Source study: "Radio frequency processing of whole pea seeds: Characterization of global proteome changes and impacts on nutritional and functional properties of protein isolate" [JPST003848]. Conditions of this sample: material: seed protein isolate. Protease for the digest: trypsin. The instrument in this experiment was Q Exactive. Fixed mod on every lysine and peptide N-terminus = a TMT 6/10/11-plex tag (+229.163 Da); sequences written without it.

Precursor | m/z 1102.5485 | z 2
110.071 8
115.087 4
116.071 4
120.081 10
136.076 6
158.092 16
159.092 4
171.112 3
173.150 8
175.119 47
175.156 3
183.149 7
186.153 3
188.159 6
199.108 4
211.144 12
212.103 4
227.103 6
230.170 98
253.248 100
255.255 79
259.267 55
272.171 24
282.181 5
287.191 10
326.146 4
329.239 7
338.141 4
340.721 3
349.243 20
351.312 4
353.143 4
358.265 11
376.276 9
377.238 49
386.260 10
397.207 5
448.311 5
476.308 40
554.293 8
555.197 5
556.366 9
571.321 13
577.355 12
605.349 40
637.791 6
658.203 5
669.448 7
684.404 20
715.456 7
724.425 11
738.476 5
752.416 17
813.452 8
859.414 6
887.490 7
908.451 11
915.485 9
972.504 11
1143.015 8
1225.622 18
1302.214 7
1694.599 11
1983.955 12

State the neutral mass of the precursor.
Applying (m/z − 1.00728) × 2 yields 2203.082 Da.

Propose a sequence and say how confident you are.
FVEFYGQGM(ox)SELPLADR (99%)

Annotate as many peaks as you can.
m/z 230.170: cleaved tag
m/z 377.238: b1
m/z 175.119: y1
m/z 476.308: b2
m/z 605.349: b3
m/z 349.243: a1
m/z 684.404: y6
m/z 1225.622: y12-CH4SO
m/z 752.416: b4
m/z 158.092: y1-NH3
m/z 571.321: y5
m/z 577.355: a3
m/z 724.425: a4
m/z 972.504: b6
m/z 120.081: F immonium
m/z 915.485: b5
m/z 554.293: y5-NH3
m/z 813.452: y7
m/z 887.490: a5
m/z 136.076: Y immonium
m/z 282.181: PLA internal
m/z 397.207: PLAD internal
m/z 448.311: a2

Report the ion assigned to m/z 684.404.
mz=684.404; ion=y6; description=the last 6 residues (LPLADR), charge 1+